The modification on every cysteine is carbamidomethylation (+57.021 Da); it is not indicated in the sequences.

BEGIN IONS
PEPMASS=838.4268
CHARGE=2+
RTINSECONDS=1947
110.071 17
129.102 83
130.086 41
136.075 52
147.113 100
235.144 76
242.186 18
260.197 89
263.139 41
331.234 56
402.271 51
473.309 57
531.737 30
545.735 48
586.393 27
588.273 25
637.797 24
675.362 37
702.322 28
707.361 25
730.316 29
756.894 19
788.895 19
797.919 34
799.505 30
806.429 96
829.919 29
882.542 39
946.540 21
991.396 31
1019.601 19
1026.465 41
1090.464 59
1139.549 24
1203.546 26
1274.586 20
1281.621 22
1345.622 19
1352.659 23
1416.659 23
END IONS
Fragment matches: {"y1": 147.113, "p-CH4SO++": 806.429, "y2": 260.197, "y1-H2O": 129.102, "a2": 235.144, "b9": 1090.464, "y5": 473.309, "y3": 331.234, "immonium Y": 136.075, "y4": 402.271, "b9++": 545.735, "b2": 263.139, "b9-CH4SO": 1026.465, "y1-NH3": 130.086, "y9-CH4SO": 882.542, "y13-CH4SO++": 675.362, "b8": 991.396, "y8": 799.505, "b6": 730.316, "p-NH3++": 829.919, "a6": 702.322, "y6": 586.393, "b10": 1203.546, "y13++": 707.361, "b11++": 637.797, "b10-CH4SO": 1139.549, "b13": 1416.659, "b13-CH4SO": 1352.659, "b12-CH4SO": 1281.621, "y9": 946.540, "b11": 1274.586, "y14++": 788.895, "y14-CH4SO++": 756.894, "b12": 1345.622, "y10-CH4SO": 1019.601, "y2-H2O": 242.186, "immonium H": 110.071}
Plausible peptides: {"VYTDNHM(ox)NVIAAALK": "99%"}
Monoisotopic mass: 1674.8399 Da; Backbone bonds with an ion: 11 of 14; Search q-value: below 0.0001; Measured neutral mass: 1674.839 Da; Order taken from the database: T3-H6

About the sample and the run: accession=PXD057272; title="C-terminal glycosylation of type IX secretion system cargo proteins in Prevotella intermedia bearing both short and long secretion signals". Species sampled: Prevotella intermedia ATCC 25611 = DSM 20706. Conditions of this sample: strain: ATCC 25611; medium: brain-heart infusion and tryptic soy broth with hemin, vitamin K and cysteine; time: 24 h growth. Cleaved with trypsin. Which instrument? Orbitrap Fusion Lumos.